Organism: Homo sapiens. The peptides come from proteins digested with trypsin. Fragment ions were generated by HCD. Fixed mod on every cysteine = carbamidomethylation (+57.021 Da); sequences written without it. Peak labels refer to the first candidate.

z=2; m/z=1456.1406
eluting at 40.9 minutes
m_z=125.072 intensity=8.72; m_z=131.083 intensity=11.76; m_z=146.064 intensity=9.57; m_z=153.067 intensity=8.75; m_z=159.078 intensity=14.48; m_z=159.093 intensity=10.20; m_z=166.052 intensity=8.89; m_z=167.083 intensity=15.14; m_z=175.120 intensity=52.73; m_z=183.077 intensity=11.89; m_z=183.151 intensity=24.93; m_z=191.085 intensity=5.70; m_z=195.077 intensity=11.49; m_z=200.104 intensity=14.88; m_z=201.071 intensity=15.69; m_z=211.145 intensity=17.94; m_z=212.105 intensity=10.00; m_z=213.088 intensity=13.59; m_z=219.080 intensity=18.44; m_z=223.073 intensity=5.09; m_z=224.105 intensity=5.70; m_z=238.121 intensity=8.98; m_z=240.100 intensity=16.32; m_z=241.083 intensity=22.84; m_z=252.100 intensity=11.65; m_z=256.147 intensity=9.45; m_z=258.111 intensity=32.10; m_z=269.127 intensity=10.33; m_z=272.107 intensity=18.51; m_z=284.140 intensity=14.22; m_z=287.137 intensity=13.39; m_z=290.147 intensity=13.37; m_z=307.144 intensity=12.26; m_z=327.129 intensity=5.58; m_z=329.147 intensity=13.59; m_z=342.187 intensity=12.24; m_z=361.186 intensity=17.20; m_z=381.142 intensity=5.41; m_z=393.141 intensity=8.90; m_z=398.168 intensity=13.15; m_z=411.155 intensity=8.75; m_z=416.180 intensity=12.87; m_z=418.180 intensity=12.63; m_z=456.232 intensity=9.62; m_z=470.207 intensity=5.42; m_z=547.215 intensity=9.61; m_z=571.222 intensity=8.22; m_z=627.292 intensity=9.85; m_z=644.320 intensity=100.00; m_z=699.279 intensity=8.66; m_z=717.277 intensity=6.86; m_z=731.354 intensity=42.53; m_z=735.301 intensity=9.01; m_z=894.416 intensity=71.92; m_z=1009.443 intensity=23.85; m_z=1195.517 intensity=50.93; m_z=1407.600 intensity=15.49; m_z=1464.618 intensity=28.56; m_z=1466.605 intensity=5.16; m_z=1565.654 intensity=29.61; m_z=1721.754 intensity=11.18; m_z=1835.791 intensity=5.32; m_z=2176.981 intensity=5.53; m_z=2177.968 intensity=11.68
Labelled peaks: y5 at 644.320; y7 at 894.416; y1 at 175.120; y10 at 1195.517; y6 at 731.354; internal-QE at 258.111; y14 at 1565.654; y13 at 1464.618; internal-PI-CO at 183.151; y8 at 1009.443; b3-H2O at 272.107; b2 at 219.080; internal-PI at 211.145; y3 at 361.186; internal-QE-H2O at 240.100; b2-H2O at 201.071; y12 at 1407.600; internal-AQ at 200.104; internal-SA at 159.078; internal-PW at 284.140; internal-PD at 213.088; internal-AQE at 329.147; internal-SAQ at 287.137; y2 at 290.147; internal-SAQE at 416.180; b4 at 418.180; internal-PIM at 342.187; internal-SA-CO at 131.083; y20 isotope at 2177.968; y16 at 1721.754; internal-SAQ-H2O at 269.127; Imm-W at 159.093; y5-NH3 at 627.292; internal-PIMN at 456.232; b5 at 547.215; internal-PW-CO at 256.147; b7 at 735.301; a2 at 191.085; y20 at 2176.981; internal-PWAD at 470.207; y17 at 1835.791
Rank 1: MSAQESTPIMNGVTGPDGEDYSPWADR - 99%
Chemical formula: C122H183N33O46S2
Monoisotopic mass: 2910.2436 Da
Error: +7.9 ppm
Explained intensity: 79%
Precursor neutral mass: 2910.267 Da
Residues the ladder does not order: M1-S2, A3-Q4, S6-T7, P8-M10, G12-V13, P16-D17, G18-E19, P23-W24